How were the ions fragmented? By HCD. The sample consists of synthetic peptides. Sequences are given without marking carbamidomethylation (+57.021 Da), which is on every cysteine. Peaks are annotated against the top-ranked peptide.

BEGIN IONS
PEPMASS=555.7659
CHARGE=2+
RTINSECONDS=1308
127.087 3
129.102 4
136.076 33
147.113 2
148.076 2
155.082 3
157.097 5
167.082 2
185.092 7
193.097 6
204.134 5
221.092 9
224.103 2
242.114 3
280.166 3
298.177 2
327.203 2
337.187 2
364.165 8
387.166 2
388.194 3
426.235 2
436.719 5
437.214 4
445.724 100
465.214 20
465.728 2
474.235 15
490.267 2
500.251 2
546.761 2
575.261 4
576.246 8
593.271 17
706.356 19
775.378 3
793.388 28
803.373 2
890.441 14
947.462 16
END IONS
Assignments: 147.113: y1 +K | 204.134: y2 +G | 364.165: y3 +C | 465.214: y4 +T | 593.271: y5 +Q | 706.356: y6 +L | 793.388: y7 +S | 890.441: y8 +P | 445.724: y8 2+ | 947.462: y9 +G | 474.235: y9 2+ | 221.092: b2 +YG | 129.102: y1-H2O | 575.261: y5-H2O | 576.246: y5-NH3 | 775.378: y7-H2O | 388.194: y7-H2O 2+ | 436.719: y8-H2O 2+ | 437.214: y8-NH3 2+ | 387.166: b4-H2O | 500.251: b5-H2O | 193.097: a2 | 546.761: precursor-H2O 2+ | 127.087: GP-CO internal | 155.082: GP internal | 157.097: PS-CO internal | 167.082: PS-H2O internal | 185.092: PS internal | 224.103: GPS-H2O internal | 242.114: GPS internal | 280.166: PSL-H2O internal | 298.177: PSL internal | 426.235: PSLQ internal | 136.076: imm(Y)
First choice: YGPSLQTCGK (firm)
Elemental formula: C47H75N13O16S | Calculated mass: 1109.5175 Da | Matched intensity: 97% | Bonds covered: 9 of 9 | Precursor neutral mass: 1109.517 Da